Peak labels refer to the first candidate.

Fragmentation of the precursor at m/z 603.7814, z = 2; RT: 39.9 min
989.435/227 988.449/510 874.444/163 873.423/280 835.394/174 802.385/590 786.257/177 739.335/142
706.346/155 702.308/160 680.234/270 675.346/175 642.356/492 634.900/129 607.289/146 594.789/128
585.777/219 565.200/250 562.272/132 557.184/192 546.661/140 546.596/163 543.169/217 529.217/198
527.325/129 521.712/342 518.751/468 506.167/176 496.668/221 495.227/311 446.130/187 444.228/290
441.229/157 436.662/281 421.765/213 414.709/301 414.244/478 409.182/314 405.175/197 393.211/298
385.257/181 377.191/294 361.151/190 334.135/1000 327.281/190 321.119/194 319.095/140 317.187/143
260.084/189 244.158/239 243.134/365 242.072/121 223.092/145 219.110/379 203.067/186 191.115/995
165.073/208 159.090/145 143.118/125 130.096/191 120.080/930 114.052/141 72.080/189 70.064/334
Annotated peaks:
70.06,imm P
120.08,imm F
191.12,a(2)
219.11,b(2)
334.14,b(3)
405.18,b(4)
414.24,y(4)
527.33,y(5)
565.20,b(5)
642.36,y(6)
680.23,b(6)
802.39,y(7)
873.42,y(8)
988.45,y(9)
Leading candidate: FADAC[+57.0215]DIPAAR (0.99)
Precursor error: -1.4 ppm; Intensity explained: 40%; Source protein: Acetolactate synthase (L484_001099, W9R5V6); Position in protein: 600-610; Neutral mass: 1205.548 Da; Order not fixed by the main ion series: F1-A2, P8-R11

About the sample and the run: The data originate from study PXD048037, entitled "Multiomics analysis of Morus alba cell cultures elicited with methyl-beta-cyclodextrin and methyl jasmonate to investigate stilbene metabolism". The sample comes from Morus alba. Sample conditions: material: suspension culture cells; extract: total protein, phenol extraction, tryptic digest. The enzyme used for digestion was trypsin. Acquisition details: instrument 6550 iFunnel Q-TOF LC/MS, fragmentation CID.